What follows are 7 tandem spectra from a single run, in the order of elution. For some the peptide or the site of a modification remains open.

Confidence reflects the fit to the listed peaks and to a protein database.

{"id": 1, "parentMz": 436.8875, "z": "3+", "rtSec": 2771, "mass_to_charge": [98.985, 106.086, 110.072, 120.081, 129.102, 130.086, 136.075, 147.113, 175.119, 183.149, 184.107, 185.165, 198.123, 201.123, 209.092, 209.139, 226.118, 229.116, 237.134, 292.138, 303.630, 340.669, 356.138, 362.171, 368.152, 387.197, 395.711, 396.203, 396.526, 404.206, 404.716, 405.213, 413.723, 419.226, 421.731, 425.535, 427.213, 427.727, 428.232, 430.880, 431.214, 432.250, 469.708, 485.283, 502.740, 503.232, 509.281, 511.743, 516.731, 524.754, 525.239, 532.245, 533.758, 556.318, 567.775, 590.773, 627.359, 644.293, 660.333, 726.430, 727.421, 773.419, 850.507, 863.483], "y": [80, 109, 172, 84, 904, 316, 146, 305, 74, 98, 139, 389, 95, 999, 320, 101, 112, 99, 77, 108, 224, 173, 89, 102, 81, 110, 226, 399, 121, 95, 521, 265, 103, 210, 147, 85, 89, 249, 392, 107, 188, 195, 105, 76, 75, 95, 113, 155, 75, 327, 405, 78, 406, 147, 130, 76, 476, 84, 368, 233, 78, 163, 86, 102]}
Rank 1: NKPLDETVNLK with a calcium ion in place of two protons (+37.947 Da) (unlocalised) [40%]
Observed mass: 1307.641 Da
Peak assignments:
ion	m/z
y1-H2O	129.10
y9++	533.76
b9++	525.24
y9-H2O++	524.75
y1-NH3	130.09
y1	147.11
p-NH3+++	431.21
b2-NH3	226.12
p-H2O+++	430.88
y6-H2O++	362.17
b6++	368.15

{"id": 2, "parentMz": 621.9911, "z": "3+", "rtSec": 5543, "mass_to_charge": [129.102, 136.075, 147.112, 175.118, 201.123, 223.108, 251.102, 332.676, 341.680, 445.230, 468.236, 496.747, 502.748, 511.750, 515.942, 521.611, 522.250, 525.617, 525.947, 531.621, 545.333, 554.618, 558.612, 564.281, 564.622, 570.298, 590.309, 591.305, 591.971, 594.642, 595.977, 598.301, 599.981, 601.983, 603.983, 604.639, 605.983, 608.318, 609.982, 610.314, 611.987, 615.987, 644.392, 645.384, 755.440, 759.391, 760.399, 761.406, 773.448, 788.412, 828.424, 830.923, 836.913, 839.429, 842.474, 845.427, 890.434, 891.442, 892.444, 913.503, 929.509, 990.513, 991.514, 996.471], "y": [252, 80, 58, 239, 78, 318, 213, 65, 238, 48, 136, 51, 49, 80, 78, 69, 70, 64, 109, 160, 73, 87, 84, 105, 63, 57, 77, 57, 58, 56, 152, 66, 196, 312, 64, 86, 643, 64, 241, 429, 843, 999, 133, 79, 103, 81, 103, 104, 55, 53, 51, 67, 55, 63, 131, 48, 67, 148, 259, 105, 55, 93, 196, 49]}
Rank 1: not identified
Observed mass: 1862.951 Da

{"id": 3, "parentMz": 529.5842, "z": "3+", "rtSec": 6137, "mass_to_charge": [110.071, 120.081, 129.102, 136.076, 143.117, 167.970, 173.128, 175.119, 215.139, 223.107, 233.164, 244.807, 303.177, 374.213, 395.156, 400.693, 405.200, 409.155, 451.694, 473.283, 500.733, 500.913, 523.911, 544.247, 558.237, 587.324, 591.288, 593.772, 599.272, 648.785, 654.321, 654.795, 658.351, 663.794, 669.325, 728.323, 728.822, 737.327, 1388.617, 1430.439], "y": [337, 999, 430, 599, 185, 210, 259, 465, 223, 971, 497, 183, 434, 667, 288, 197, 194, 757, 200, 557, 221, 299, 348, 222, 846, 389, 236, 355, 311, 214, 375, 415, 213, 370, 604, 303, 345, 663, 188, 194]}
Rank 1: LFESEEIVEQVAR, carrying a calcium ion in place of two protons (+37.947 Da) at an undetermined site [40%]
Observed mass: 1585.731 Da
Peak assignments:
ion	m/z
F immonium	120.08
y12++	737.33
y4	473.28
a2	233.16
y1	175.12
y11-H2O++	654.80
y11++	663.79
p-NH3+++	523.91
y12-NH3++	728.82
y10++	599.27
y12-H2O++	728.32

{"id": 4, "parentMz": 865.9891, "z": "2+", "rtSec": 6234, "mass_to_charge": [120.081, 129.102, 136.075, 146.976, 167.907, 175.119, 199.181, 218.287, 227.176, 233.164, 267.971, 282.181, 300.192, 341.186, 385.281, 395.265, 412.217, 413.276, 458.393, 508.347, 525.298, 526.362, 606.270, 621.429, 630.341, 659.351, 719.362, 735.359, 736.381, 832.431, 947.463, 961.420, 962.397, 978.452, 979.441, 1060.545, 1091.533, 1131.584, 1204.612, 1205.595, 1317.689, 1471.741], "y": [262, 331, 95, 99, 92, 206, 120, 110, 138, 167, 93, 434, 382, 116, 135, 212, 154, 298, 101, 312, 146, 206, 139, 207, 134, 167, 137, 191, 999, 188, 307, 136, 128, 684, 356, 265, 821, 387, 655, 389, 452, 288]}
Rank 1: LSVLLLLNESEESKR picked at isotope +1 [99%]
Backbone bonds with an ion: 7 of 14; Observed mass: 1729.964 Da (M+1 peak)
Peak assignments:
ion	m/z
y9	1091.53
y8	978.45
y10	1204.61
y11	1317.69
b3-H2O	282.18
b3	300.19
b5-H2O	508.35
b4	413.28
b4-H2O	395.27
b6-H2O	621.43
y1	175.12
b5	526.36
y6	735.36
y11++	659.35
int(LL)	227.18
y8-NH3	961.42
a4	385.28
int(LL-CO)	199.18

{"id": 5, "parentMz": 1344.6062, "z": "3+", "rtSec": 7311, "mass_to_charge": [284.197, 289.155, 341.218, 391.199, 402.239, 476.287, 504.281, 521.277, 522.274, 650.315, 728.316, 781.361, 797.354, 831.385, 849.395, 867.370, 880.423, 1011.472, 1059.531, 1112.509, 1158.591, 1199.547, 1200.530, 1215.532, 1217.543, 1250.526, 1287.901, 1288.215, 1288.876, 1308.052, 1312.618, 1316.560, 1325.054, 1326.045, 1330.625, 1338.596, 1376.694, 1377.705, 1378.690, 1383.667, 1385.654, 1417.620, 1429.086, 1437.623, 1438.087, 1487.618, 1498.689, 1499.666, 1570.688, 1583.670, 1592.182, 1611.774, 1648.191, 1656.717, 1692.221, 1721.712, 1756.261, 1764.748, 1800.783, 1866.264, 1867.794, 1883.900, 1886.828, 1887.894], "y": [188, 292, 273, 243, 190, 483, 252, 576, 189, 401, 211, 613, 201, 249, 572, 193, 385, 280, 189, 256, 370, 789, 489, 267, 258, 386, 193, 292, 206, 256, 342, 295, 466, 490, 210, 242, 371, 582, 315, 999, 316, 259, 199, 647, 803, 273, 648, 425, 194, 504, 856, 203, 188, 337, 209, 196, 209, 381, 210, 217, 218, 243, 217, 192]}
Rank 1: GILGYSEEPLVSGDYNGNQNSSTIDALSTMVMEGSMVK + a potassium ion in place of a proton (+37.956 Da) (site open) [40%]
Observed mass: 4030.797 Da
Peak assignments:
ion	m/z
y13	1383.67
y30++	1592.18
y11	1199.55
y14	1498.69
y27++	1437.62
y7	781.36
y5	521.28
b8	849.40
y30-NH3++	1583.67
a5	476.29
y6	650.32
y8	880.42
y33++	1764.75
b11	1158.59
y12	1312.62
y31++	1656.72
y9	1011.47
b4	341.22
y10	1112.51
b5	504.28
b8-H2O	831.39
p-H2O+++	1338.60
y35-NH3++	1866.26
y33-NH3++	1756.26
y15	1611.77
y27-NH3++	1429.09
y36+++	1287.90
b10	1059.53
b3	284.20
y31-NH3++	1648.19

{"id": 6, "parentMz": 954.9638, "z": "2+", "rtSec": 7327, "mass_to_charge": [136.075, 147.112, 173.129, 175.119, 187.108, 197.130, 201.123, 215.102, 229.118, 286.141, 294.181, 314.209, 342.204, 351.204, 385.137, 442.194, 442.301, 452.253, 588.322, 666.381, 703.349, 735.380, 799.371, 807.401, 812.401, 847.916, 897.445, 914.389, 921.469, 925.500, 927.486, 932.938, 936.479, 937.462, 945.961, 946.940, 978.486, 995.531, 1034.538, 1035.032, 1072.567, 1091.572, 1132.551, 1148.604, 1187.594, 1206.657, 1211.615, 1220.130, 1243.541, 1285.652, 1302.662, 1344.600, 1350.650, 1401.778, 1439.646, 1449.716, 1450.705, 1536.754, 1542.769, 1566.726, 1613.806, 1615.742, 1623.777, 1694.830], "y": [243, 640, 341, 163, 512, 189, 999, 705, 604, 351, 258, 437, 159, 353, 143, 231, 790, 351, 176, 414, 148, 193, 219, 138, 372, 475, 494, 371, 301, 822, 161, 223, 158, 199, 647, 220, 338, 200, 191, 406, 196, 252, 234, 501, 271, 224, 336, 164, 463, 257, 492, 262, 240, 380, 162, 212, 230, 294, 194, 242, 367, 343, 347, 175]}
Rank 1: DVASSFGLDTIDTLTGFK with a sodium ion in place of a proton (+21.982 Da); the site is not settled [90%]
Observed mass: 1907.913 Da
Peak assignments:
ion	m/z
int(ID-CO)	201.12
b2	215.10
p-H2O++	945.96
y1	147.11
int(ID)	229.12
a2	187.11
y17++	897.45
y12	1302.66
y16++	847.92
b12	1243.54
y6	666.38
y15++	812.40
b9	914.39
y3	351.20
b3	286.14
y4	452.25
y15	1623.78
b16	1615.74
y14	1536.75
b13	1344.60
y2	294.18
y12-NH3	1285.65
y10	1132.55
b5-H2O	442.19
y13	1449.72
y9	995.53
y16	1694.83
b14-H2O	1439.65

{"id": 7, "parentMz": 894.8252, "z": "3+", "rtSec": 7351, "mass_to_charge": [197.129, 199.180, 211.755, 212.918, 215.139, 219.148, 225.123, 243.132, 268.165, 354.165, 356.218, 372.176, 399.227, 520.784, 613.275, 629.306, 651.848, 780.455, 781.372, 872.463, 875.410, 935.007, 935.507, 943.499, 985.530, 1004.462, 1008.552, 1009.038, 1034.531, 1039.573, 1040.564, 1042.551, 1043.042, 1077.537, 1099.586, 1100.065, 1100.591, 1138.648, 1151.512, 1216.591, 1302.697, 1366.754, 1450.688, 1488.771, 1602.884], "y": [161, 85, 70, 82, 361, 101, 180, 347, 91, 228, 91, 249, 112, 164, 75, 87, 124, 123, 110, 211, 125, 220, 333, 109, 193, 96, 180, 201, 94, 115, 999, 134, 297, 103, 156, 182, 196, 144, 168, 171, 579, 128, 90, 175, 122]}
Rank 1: N(+0.98)KGVQLVLDAVLDYLPAPTDVEAIK [50%] or NKGVQ(+0.98)LVLDAVLDYLPAPTDVEAIK [35%] or ELELLDTPGILWPKFEDELVGLR [10%]
Observed mass: 2681.454 Da
Peak assignments for the leading candidate:
ion	m/z
y10	1040.56
y8	872.46
y10++	520.78
b11	1138.65
b13	1366.75
b10	1039.57
y9	943.50

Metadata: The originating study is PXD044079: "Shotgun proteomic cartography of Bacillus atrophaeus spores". Organism(s): Bacillus atrophaeus ATCC 9372. Shotgun proteomics was used to catalogue the proteome of Bacillus atrophaeus spores, a biological indicator used to test decontamination procedures. Four spore protein samples were analysed. Digestion protease: trypsin. Acquisition instrument: Q Exactive HF.